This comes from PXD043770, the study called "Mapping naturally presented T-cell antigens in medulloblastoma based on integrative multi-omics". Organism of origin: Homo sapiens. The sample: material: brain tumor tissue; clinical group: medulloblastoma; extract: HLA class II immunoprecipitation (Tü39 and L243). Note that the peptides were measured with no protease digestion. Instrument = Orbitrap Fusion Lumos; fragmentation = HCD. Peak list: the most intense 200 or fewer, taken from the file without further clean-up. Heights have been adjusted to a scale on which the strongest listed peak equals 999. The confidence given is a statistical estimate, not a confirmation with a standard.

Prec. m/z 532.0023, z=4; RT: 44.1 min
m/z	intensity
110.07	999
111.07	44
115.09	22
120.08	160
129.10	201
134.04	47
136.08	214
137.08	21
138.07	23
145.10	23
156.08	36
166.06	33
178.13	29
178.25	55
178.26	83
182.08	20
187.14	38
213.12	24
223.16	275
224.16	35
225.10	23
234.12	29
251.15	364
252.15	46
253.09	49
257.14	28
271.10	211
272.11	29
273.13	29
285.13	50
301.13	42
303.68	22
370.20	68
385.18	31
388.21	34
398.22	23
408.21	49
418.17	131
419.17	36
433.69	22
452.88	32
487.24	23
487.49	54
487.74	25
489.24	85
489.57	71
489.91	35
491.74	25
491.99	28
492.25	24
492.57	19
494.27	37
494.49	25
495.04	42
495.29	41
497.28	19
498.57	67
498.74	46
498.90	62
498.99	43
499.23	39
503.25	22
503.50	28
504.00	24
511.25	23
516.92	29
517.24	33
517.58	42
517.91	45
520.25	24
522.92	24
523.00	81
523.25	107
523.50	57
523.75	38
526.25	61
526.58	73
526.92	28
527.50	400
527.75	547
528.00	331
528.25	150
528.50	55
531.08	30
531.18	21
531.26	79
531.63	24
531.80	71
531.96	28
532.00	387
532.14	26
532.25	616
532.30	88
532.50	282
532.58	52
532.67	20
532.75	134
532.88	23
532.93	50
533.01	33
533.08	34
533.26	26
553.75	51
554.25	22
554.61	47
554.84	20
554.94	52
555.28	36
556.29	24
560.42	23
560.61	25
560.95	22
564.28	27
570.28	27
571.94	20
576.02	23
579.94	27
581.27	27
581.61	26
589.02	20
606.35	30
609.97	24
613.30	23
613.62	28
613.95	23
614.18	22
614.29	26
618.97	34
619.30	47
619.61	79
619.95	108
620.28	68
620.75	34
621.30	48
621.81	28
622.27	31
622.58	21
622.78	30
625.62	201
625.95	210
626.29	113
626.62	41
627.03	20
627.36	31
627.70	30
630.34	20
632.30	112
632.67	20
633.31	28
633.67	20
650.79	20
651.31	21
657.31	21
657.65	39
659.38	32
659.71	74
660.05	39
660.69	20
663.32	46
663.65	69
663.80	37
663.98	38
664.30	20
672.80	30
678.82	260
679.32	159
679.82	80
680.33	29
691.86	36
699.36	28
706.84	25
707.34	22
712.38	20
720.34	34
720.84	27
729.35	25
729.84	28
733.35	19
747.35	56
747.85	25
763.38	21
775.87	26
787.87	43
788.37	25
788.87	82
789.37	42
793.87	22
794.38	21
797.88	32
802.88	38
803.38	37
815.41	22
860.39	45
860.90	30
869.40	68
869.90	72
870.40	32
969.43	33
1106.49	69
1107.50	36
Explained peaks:
imm. H: 110.07
imm. H M+1: 111.07
imm. F: 120.08
y1: 134.04
imm. Y: 136.08
imm. Y M+1: 137.08
a2: 223.16
a2 M+1: 224.16
b2: 251.15
b2 M+1: 252.15
y2-H2O: 253.09
FH-CO internal: 257.14
y2: 271.10
y2 M+1: 272.11
HY-CO internal: 273.13
FH internal: 285.13
HY internal: 301.13
b3-H2O: 370.20
y6²⁺: 385.18
b3: 388.21
IFH internal: 398.22
y3: 418.17
y3 M+1: 419.17
y7-H2O²⁺: 433.69
b10³⁺: 452.88
b11³⁺: 498.57
b11³⁺ M+1: 498.90
b11³⁺ M+2: 499.23
precursor-H2O⁴⁺: 527.50
precursor-NH3⁴⁺: 527.75
precursor-NH3⁴⁺ M+1: 528.00
precursor-NH3⁴⁺ M+2: 528.25
precursor-NH3⁴⁺ M+3: 528.50
precursor⁴⁺: 532.00
precursor⁴⁺ M+1: 532.25
precursor⁴⁺ M+2: 532.50
precursor⁴⁺ M+3: 532.75
y13³⁺: 579.94
b14³⁺: 618.97
b14³⁺ M+1: 619.30
b9²⁺: 621.30
b9²⁺ M+1: 621.81
y14³⁺: 625.62
y14³⁺ M+1: 625.95
y14³⁺ M+2: 626.29
y14³⁺ M+3: 626.62
y5: 632.30
y5 M+1: 633.31
y15³⁺: 663.32
y15³⁺ M+1: 663.65
b10²⁺: 678.82
b10²⁺ M+1: 679.32
b10²⁺ M+2: 679.82
b10²⁺ M+3: 680.33
b11²⁺: 747.35
b11²⁺ M+1: 747.85
y12²⁺: 787.87
y12²⁺ M+1: 788.37
b12-H2O²⁺: 788.87
b12-H2O²⁺ M+1: 789.37
b12²⁺: 797.88
y13-H2O²⁺: 860.39
y13-H2O²⁺ M+1: 860.90
y13²⁺: 869.40
y13²⁺ M+1: 869.90
y13²⁺ M+2: 870.40
Match: HLHYIERYEDHTIFHD, probability 0.99
Calculated monoisotopic mass: 2123.9813 Da; Matched intensity: 63%; Bonds covered: 11 of 15; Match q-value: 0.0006; Protein: Small ribosomal subunit protein uS5m (MRPS5, P82675); Residues: 278-293; Observed mass: 2123.980 Da; Order not fixed by the main ion series: I5-E9